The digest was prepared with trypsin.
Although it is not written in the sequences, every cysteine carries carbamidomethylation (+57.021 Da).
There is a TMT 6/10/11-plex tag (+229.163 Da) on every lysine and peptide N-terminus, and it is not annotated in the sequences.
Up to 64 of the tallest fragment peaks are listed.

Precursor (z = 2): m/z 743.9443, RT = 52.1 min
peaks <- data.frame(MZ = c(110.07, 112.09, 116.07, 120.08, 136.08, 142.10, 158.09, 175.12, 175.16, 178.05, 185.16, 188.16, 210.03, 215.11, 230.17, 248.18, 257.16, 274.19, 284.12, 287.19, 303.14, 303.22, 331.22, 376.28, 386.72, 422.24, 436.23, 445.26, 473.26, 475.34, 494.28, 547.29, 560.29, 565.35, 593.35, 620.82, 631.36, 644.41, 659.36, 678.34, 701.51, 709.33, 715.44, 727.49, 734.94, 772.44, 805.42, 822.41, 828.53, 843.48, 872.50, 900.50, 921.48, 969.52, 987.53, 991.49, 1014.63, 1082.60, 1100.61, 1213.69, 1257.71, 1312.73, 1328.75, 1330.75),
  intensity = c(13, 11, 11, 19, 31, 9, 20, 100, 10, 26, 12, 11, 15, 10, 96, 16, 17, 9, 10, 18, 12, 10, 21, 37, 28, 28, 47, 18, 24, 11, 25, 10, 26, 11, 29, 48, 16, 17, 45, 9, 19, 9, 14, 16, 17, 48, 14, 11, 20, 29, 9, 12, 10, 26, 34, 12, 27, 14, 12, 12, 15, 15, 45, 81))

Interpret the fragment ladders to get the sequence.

For precursor m/z 743.9443 and charge 2+: neutral mass 1485.874 Da.

y series read C-terminus first; origin at water plus a proton (19.018):
y1 175.12: +156.10 = R
y2 274.19: +99.07 = V
y? 644.41: +370.22 = a gap, left open
y? 715.44: +71.03 = A
y? 828.53: +113.09 = L/I
y? 1014.63: +186.10 = maybe S + V; order not shown
From the final y ion to the whole peptide (MH+): 472.25 = maybe D + Q, or E + N, or G + W, after taking off the terminal +229.16; order not shown

b ions: N-terminus first, starting mass one proton (1.007):
b1 287.19: +286.18 = G with the terminal +229.16
b? 473.26: +186.07 = maybe W, or A + D, or E + G; order not shown
b? 560.29: +87.03 = S
b? 659.36: +99.07 = V
b? 772.44: +113.08 = L/I
b? 843.48: +71.04 = A
b? 900.50: +57.02 = G
b? 987.53: +87.03 = S
b? 1100.61: +113.08 = L/I
b? 1213.69: +113.08 = L/I
Taking water and the last b ion from MH+ leaves 255.18 = maybe R + V; order not shown

Together the steps give G[186.07]SVLAGSLLVR, with each open stretch written as its mass. Leu and Ile weigh the same, so both are written L.

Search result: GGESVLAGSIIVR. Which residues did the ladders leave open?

- GE: calculated 186.064, observed 186.07
The peptide's calculated mass is 1485.872 Da.

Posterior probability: 0.99
Ion assignments:
- 112.09: R-NH3 immonium
- 158.09: y1-NH3
- 175.12: y1
- 230.17: whole tag
- 257.16: y2-NH3
- 274.19: y2
- 287.19: b1
- 445.26: a3
- 473.26: b3
- 560.29: b4
- 631.36: a5
- 644.41: y6
- 659.36: b5
- 715.44: y7
- 734.94: parent-H2O²⁺
- 772.44: b6
- 828.53: y8
- 843.48: b7
- 872.50: a8
- 900.50: b8
- 969.52: b9-H2O
- 987.53: b9
- 1014.63: y10
- 1082.60: b10-H2O
- 1100.61: b10
- 1213.69: b11